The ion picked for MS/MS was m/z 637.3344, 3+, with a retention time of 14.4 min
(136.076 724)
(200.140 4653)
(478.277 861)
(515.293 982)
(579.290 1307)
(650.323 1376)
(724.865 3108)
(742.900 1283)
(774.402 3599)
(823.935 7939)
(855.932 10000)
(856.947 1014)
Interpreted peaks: 579.290 is y5+, 650.323 is y6+, 724.865 is y15++, 774.402 is y16++, 855.932 is y17++, 200.140 is b2+, 515.293 is y5-CH4SO+, 823.935 is y17-CH4SO++, 742.900 is b16-NH3++, 136.076 is immonium Y
Sequence: AKYVGRPASASTAAGLM(+15.99)SR
Match probability: 90%
PTMs: oxidation on M17
Molecular formula: C80H136N26O26S
Calculated monoisotopic mass: 1908.9840 Da
Intensity explained: 95%
Protein: 2-oxoglutarate dehydrogenase E1 component (sucA, A0A0H3C4B5)
Location: 955-973
Organism: Caulobacter vibrioides
Residues whose order the peaks leave open: A1-K2, G5-A13, G15-R19

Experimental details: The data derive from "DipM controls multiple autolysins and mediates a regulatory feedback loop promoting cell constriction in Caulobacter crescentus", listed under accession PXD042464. Species: Caulobacter vibrioides. Sample conditions: strain: NA1000 derivative; material: cells; extract: anti-FLAG co-immunoprecipitation after formaldehyde crosslinking. Protease used: trypsin. Instrument: Q Exactive Plus (fragmentation by HCD).